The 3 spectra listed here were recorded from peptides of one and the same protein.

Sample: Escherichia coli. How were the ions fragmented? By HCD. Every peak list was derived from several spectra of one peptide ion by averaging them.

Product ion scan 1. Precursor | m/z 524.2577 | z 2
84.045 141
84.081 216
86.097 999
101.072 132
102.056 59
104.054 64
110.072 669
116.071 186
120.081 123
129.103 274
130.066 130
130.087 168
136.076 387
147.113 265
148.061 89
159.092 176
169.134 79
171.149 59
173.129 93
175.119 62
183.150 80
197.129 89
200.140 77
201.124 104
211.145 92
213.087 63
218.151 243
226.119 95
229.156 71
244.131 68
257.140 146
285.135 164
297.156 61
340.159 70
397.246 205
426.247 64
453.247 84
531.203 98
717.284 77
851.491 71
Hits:
1. HFMDWLAK (very strong, 99%)
Peak annotations: {"147.113": "y1", "218.151": "y2", "285.135": "b2", "531.203": "b4", "717.284": "b5", "129.103": "y1-18", "130.087": "y1-17", "200.140": "y2-18", "201.124": "y2-17", "257.140": "a2", "84.081": "immonium K-17", "86.097": "immonium L/I", "104.054": "immonium M", "110.072": "immonium H", "120.081": "immonium F", "159.092": "immonium W"}

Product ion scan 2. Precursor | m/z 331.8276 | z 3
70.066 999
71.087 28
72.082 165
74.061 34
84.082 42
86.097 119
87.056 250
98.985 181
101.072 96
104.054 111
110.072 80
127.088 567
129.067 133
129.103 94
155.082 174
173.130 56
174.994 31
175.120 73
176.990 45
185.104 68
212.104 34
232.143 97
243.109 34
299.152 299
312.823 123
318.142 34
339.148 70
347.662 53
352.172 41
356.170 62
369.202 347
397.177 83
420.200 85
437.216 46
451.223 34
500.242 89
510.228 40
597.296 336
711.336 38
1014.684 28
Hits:
1. GPGANPMHGR (very strong, 99%)
Peak annotations: {"175.120": "y1", "232.143": "y2", "369.202": "y3", "185.104": "y3^2", "500.242": "y4", "597.296": "y5", "299.152": "y5^2", "711.336": "y6", "356.170": "y6^2", "420.200": "y8^2", "312.823": "y9^3", "155.082": "b2", "212.104": "b3", "352.172": "y3-17", "347.662": "y6-17^2", "127.088": "a2", "101.072": "internal GA-28", "129.067": "internal GA", "243.109": "internal GAN", "437.216": "internal PGANP", "70.066": "immonium P", "87.056": "immonium N", "104.054": "immonium M", "110.072": "immonium H"}

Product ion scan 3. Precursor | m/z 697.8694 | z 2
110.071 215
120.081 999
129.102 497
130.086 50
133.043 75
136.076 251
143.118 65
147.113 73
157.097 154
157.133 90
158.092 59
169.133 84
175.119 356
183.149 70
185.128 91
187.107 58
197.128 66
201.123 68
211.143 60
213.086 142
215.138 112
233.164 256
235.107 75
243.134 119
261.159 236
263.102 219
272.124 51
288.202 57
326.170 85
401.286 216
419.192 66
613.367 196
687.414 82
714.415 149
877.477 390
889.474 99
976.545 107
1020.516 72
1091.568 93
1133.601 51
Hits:
1. GVFDVYTPDILR (very strong, 99%)
Peak annotations: {"175.119": "y1", "288.202": "y2", "401.286": "y3", "613.367": "y5", "714.415": "y6", "877.477": "y7", "976.545": "y8", "1091.568": "y9", "157.097": "b2", "419.192": "b4", "158.092": "y1-17", "129.102": "a2", "213.086": "internal PD", "235.107": "internal FD-28", "263.102": "internal FD", "326.170": "internal PDI", "120.081": "immonium F", "136.076": "immonium Y"}

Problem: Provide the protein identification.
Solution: Formate acetyltransferase 1 (pflB, P09373).

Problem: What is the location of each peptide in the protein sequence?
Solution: GVFDVYTPDILR (148-159), HFMDWLAK (482-489), GPGANPMHGR (631-640).

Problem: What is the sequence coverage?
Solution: 30 of 760 residues; coverage 4%.